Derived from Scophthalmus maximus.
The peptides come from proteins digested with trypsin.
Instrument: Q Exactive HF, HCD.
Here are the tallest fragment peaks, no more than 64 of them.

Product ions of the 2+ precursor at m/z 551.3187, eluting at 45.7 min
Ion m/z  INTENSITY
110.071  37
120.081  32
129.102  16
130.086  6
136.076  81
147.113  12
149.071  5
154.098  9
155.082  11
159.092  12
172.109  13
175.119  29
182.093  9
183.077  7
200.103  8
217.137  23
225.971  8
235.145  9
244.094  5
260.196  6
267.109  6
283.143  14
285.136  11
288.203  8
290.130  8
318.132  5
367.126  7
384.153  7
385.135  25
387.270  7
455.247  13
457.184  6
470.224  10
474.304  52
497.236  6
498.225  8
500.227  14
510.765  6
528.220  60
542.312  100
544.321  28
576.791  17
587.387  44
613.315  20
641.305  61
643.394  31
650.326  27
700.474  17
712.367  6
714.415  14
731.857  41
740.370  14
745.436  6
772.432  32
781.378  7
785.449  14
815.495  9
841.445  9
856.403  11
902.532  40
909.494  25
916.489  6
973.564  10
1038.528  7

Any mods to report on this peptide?
Modifications to report: none.

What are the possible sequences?
QASDLISVLR, probability 99%

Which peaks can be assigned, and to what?
542.312 -> precursor-H2O++; 474.304 -> y_4; 587.387 -> y_5; 902.532 -> y_8; 175.119 -> y_1; 385.135 -> b_4-NH3; 700.474 -> y_6; 172.109 -> a_2; 973.564 -> y_9; 815.495 -> y_7; 182.093 -> b_2-H2O; 288.203 -> y_2; 200.103 -> b_2; 387.270 -> y_3; 384.153 -> b_4-H2O; 183.077 -> b_2-NH3; 497.236 -> b_5-H2O
Further peaks fit a co-eluting peptide: HFDGALVYFNEHEVGQAIR, 4+, precursor 551.27. Ions: 285.136 -> b_2; 457.184 -> b_4; 528.220 -> b_5; 544.321 -> y_5; 641.305 -> b_6; 740.370 -> b_7; 772.432 -> y_7; 909.494 -> y_8; 1038.528 -> y_9